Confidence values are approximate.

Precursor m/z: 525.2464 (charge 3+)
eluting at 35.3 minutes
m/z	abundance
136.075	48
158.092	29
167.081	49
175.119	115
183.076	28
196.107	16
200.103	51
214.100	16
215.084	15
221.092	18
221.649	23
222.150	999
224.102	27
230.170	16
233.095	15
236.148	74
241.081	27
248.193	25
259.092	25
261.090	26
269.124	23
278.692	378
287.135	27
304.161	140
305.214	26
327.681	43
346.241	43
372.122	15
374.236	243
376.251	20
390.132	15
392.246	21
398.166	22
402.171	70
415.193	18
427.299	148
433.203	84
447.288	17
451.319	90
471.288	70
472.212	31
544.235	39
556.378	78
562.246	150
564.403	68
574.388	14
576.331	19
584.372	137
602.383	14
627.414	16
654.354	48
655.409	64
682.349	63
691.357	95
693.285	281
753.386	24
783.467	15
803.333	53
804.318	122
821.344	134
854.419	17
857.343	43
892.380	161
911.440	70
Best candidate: [TMTpro]-S[Phospho]PLAQMEEER
Estimated confidence: near certain
Modifications: a TMTpro tag on the N-terminus and phosphorylation on S1
Calculated mass: 1572.7180 Da
Share of listed intensity explained: 39%
Bond coverage: 8 of 9
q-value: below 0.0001
Protein match: Septin-7 (SEPTIN7, Q16181)
Location: 334-343
Organism: Homo sapiens
Stretches of unproven order: P2-L3
Annotated peaks: 158.09 is y1-NH3+, 175.12 is y1+, 287.14 is y2-NH3+, 304.16 is y2+, 305.21 is whole tag, 372.12 is MEE-H2O internal, 390.13 is MEE internal, 402.17 is y6-H2O++, 415.19 is y3-H2O+, 433.20 is y3+, 471.29 is b2-H3PO4+, 472.21 is b1+, 544.24 is y4-H2O+, 562.25 is y4+, 584.37 is b3-H3PO4+, 654.35 is a3+, 655.41 is b4-H3PO4+, 682.35 is b3+, 693.29 is y5+, 753.39 is b4+, 783.47 is b5-H3PO4+, 803.33 is y6-H2O+, 804.32 is y6-NH3+, 821.34 is y6+, 892.38 is y7+

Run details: The material is from Homo sapiens. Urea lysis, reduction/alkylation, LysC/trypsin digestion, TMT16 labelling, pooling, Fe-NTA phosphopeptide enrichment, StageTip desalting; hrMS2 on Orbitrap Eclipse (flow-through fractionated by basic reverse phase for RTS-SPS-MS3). Recorded for this sample: strain: RPE1; material: cells; tmt mix: wild type and Cdh1 mutant, barasertib and untreated. The enzyme used for digestion was trypsin. Fragmentation: HCD; instrument: Orbitrap Eclipse.